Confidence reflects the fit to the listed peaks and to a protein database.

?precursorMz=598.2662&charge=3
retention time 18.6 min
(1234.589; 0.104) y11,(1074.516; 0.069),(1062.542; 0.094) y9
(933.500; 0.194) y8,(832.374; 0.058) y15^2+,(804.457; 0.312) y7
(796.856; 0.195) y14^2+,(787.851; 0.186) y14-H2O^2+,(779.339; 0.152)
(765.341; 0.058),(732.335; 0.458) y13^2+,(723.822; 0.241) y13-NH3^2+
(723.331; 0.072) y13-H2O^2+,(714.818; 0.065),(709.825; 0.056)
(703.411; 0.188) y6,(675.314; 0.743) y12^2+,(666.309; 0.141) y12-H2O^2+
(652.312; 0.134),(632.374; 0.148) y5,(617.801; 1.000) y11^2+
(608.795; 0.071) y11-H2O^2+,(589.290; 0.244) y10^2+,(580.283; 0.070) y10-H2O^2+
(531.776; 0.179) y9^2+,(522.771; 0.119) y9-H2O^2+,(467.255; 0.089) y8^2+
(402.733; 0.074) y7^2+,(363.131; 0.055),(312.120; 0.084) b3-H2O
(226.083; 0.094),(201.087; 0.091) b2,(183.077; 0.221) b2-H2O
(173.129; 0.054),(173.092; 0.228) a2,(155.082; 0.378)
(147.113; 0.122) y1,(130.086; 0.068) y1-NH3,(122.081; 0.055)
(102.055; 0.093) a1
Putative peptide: EAENN[Deamidated]GDEETASRLEK (firm)
Modified residues: deamidation on N5
Calculated monoisotopic mass: 1791.7759 Da
Precursor error: +0.5 ppm
Explained intensity: 83%
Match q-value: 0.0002
Source protein: Uncharacterized protein (KIW84_030279, A0A9D5AZ73)
Protein positions: 153-168
Species: Pisum sativum
Residues the ladder does not order: S12-E15

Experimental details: The material is from Lathyrus oleraceus. Sample conditions: material: chloroplast membrane fraction; extract: sucrose gradient membrane fraction, in-gel tryptic digest. The proteins were cleaved with trypsin. Data were collected on Orbitrap Eclipse.